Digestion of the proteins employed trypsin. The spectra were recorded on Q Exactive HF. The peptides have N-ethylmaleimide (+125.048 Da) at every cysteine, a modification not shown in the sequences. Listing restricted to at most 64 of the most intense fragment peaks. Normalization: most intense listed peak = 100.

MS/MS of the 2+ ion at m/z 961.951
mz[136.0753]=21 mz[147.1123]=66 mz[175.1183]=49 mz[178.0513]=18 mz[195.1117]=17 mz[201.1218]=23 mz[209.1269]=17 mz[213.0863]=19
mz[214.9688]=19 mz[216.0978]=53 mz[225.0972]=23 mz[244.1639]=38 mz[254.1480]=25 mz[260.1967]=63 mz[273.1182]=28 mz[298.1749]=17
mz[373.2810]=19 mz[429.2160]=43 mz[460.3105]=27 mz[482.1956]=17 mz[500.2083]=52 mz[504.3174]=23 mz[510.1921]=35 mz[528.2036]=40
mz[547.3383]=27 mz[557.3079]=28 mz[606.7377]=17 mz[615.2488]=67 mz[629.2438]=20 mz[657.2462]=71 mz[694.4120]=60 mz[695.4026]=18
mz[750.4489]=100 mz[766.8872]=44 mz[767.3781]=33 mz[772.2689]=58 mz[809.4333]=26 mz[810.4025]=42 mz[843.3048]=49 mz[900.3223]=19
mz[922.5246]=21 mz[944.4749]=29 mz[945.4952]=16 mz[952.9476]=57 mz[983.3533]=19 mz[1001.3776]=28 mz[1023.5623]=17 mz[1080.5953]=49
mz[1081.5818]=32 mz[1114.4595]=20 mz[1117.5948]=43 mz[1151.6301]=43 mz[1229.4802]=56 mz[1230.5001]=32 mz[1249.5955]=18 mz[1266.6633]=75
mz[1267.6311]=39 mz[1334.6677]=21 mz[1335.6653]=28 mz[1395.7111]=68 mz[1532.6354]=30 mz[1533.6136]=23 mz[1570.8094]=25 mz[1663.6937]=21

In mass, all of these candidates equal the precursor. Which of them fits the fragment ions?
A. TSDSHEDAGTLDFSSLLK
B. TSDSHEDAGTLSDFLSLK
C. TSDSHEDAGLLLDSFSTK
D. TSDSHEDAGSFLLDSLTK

Option A, TSDSHEDAGTLDFSSLLK. In terms of matched b and y ions, the counts are 25 for A, 20 for B, 13 for C and 13 for D.

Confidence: very strong
Assigned peaks:
147.1123	y1
260.1967	y2
373.2810	y3
460.3105	y4
547.3383	y5
694.4120	y6
809.4333	y7
922.5246	y8
1023.5623	y9
1080.5953	y10
1151.6301	y11
1266.6633	y12
1395.7111	y13
766.8872	y14 2+
810.4025	y15 2+
528.2036	b5
657.2462	b6
772.2689	b7
843.3048	b8
900.3223	b9
1001.3776	b10
1114.4595	b11
1229.4802	b12
615.2488	b12 2+
1663.6937	b16
510.1921	b5-H2O
983.3533	b10-H2O
1532.6354	b15-H2O
500.2083	a5
952.9476	prec-H2O 2+
201.1218	internal SL
225.0972	internal SH